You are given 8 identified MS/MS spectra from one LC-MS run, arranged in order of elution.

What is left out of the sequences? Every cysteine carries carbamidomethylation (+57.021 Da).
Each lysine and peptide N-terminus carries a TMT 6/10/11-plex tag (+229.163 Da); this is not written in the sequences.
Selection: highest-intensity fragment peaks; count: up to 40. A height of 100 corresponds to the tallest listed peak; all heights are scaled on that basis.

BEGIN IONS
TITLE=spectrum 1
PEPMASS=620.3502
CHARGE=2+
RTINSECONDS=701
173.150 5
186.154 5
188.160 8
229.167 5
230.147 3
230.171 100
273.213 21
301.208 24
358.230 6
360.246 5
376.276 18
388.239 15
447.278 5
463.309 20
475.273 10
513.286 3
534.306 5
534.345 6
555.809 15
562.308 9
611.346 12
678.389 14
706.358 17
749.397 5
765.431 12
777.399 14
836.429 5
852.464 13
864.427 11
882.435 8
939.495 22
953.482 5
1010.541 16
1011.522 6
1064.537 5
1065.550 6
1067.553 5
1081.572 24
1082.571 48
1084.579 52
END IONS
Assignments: 376.276 = y1+ +K, 463.309 = y2+ +S, 534.345 = y3+ +A, 765.431 = y6+ +SGS, 852.464 = y7+ +S, 939.495 = y8+ +S, 301.208 = b1+ +A, 388.239 = b2+ +S, 475.273 = b3+ +S, 562.308 = b4+ +S, 706.358 = b6+ +GS, 777.399 = b7+ +A, 864.427 = b8+ +S, 273.213 = a1+, 360.246 = a2+, 447.278 = a3+, 534.306 = a4+, 749.397 = a7+, 836.429 = a8+, 611.346 = p-H2O++, 230.171 = whole tag
Top hit: ASSSGSASK (99%)
Calculated monoisotopic mass: 1238.6872 Da
Precursor neutral mass: 1238.686 Da

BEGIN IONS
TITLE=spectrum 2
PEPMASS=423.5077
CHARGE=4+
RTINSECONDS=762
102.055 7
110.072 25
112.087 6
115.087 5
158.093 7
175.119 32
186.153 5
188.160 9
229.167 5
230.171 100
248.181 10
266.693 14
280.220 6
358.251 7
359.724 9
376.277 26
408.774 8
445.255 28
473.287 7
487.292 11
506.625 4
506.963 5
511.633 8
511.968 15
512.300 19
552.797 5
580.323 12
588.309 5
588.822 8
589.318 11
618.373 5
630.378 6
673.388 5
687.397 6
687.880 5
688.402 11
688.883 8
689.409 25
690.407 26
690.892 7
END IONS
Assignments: 376.277 = y1+ +K, 266.693 = y2++ +R, 359.724 = y4++ +AD, 552.797 = y7++ +QEE, 358.251 = b2++ +KQ, 487.292 = b4++ +EE, 580.323 = b6++ +AD, 630.378 = y3-NH3+, 102.055 = imm E, 112.087 = imm R-NH3, 230.171 = whole tag
Top hit: KQEEADRK (99%)
Calculated monoisotopic mass: 1689.9982 Da
Precursor neutral mass: 1690.002 Da

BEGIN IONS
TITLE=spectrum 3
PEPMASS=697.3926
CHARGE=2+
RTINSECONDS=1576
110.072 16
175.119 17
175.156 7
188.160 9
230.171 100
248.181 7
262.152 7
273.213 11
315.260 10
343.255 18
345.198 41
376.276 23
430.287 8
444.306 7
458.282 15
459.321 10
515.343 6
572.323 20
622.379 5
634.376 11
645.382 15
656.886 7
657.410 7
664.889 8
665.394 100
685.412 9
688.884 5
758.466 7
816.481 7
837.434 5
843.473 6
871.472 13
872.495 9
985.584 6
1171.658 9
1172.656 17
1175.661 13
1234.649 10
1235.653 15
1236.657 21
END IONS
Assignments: 376.276 = y1+ +K, 345.198 = b1+ +D, 458.282 = b2+ +L, 572.323 = b3+ +N, 685.412 = b4+ +L, 871.472 = b6+ +GE, 645.382 = y4-CH4SO+, 758.466 = y5-CH4SO+, 985.584 = y7-CH4SO+, 430.287 = a2+, 657.410 = a4+, 843.473 = a6+, 665.394 = p-CH4SO++, 688.884 = p-NH3++, 230.171 = whole tag
Top hit: DLNLGEM(+15.99)K (90%)
Calculated monoisotopic mass: 1392.7688 Da
Precursor neutral mass: 1392.771 Da

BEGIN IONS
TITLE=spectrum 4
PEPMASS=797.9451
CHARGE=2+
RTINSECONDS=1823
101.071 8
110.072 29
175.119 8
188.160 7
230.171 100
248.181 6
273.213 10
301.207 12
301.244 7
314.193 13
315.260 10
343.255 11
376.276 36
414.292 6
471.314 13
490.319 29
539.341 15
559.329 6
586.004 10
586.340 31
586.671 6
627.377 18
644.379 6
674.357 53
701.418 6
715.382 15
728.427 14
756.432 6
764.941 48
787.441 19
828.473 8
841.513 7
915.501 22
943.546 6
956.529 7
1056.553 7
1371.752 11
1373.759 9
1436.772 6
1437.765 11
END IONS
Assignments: 376.276 = y1+ +K, 539.341 = y2+ +Y, 301.207 = b1+ +A, 414.292 = b2+ +L, 471.314 = b3+ +G, 1056.553 = b8+, 273.213 = a1+, 230.171 = whole tag
Top hit: ALGLNENDYK (99%)
Calculated monoisotopic mass: 1593.8768 Da
Precursor neutral mass: 1593.876 Da

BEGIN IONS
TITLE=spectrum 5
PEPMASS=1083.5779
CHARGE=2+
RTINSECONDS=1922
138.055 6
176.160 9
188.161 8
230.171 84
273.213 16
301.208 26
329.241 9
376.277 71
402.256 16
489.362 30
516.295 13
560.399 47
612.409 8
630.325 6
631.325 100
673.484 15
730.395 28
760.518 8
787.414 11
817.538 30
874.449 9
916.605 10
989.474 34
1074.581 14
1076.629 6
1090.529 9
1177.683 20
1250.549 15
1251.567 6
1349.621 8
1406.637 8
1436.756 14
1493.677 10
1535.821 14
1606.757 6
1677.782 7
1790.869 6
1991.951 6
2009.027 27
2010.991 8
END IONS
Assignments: 376.277 = y1+ +K, 489.362 = y2+ +L, 560.399 = y3+ +A, 673.484 = y4+ +I, 760.518 = y5+ +S, 817.538 = y6+ +G, 916.605 = y7+ +V, 1076.629 = y8+ +C, 1177.683 = y9+ +T, 1436.756 = y12+ +GSD, 1535.821 = y13+ +V, 301.208 = b1+ +A, 402.256 = b2+ +T, 516.295 = b3+ +N, 631.325 = b4+ +D, 730.395 = b5+ +V, 787.414 = b6+ +G, 874.449 = b7+ +S, 989.474 = b8+ +D, 1090.529 = b9+ +T, 1250.549 = b10+ +C, 1349.621 = b11+ +V, 1406.637 = b12+ +G, 1493.677 = b13+ +S, 1606.757 = b14+ +I, 1677.782 = b15+ +A, 1790.869 = b16+ +L, 273.213 = a1+, 1074.581 = p-H2O++, 230.171 = whole tag
Top hit: ATNDVGSDTCVGSIALK (99%)
Calculated monoisotopic mass: 2165.1404 Da
Precursor neutral mass: 2165.141 Da

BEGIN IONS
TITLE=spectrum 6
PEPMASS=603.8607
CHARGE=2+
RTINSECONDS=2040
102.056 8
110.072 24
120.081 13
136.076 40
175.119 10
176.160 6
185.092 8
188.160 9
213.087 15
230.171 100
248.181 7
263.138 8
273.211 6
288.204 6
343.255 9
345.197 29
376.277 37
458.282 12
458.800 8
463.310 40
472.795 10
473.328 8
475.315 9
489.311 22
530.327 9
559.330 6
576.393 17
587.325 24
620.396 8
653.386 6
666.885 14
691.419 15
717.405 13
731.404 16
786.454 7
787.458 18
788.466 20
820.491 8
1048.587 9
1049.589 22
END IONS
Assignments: 376.277 = y1+ +K, 345.197 = b1+ +D, 458.282 = b2+ +L, 559.330 = b3+ +T, 717.405 = b5+ +AS, 230.171 = whole tag
Top hit: DLTASNK (90%)
Calculated monoisotopic mass: 1205.7021 Da
Precursor neutral mass: 1205.707 Da

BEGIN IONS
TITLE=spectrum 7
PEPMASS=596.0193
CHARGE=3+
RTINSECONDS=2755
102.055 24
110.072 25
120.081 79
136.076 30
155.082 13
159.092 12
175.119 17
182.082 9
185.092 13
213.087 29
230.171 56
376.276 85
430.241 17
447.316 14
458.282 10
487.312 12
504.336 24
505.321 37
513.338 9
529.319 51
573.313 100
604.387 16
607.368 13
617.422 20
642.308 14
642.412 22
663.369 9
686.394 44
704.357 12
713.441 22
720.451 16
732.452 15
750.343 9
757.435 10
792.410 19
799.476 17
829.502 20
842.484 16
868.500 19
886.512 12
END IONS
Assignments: 376.276 = y1+ +K, 504.336 = y2+ +Q, 617.422 = y3+ +L, 732.452 = y4+ +D, 829.502 = y5+ +P, 607.368 = y9++, 458.282 = b2+ +ID, 573.313 = b3+ +D, 686.394 = b4+ +I, 799.476 = b5+ +L, 886.512 = b6+ +S, 487.312 = y2-NH3+, 868.500 = b6-H2O+, 230.171 = whole tag
Top hit: IDDILSAPDLQK (99%)
Calculated monoisotopic mass: 1785.0290 Da
Precursor neutral mass: 1785.036 Da

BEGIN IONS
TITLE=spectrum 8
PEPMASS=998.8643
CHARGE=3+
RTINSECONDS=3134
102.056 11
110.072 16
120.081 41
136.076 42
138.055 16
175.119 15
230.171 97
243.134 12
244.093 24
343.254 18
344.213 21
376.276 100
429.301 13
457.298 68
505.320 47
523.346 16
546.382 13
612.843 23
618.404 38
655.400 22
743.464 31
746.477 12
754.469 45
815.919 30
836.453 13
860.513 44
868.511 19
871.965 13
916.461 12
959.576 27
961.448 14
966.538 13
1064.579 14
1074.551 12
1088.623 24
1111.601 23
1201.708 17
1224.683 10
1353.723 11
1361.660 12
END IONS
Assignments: 376.276 = y1+ +K, 505.320 = y2+ +E, 618.404 = y3+ +L, 860.513 = y5+ +NQ, 959.576 = y6+ +V, 1088.623 = y7+ +E, 1201.708 = y8+ +L, 344.213 = b1+ +N, 457.298 = b2+ +I, 655.400 = b4+ +PT, 754.469 = b5+ +V, 868.511 = b6+ +N, 1111.601 = b8+ +EN, 1224.683 = b9+ +L, 1353.723 = b10+ +E, 429.301 = a2+, 243.134 = internal LE, 244.093 = internal NE, 102.056 = imm E, 136.076 = imm Y, 230.171 = whole tag
Top hit: NIPTVNENLENYYLEVNQLEK (99%)
Calculated monoisotopic mass: 2993.5752 Da
Precursor neutral mass: 2993.571 Da

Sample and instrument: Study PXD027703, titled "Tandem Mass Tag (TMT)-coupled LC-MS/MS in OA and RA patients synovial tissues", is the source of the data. The sample was taken from Homo sapiens. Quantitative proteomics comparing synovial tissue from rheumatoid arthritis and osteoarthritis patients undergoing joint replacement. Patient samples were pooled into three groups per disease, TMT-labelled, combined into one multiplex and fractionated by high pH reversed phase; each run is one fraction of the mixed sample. Sample details: run type: fraction series; material: synovial tissue; mixed groups: rheumatoid arthritis pools and osteoarthritis pools; extract: high pH reversed-phase peptide fraction. The peptides result from digestion with trypsin. Fragment spectra were generated by HCD and measured on Q Exactive.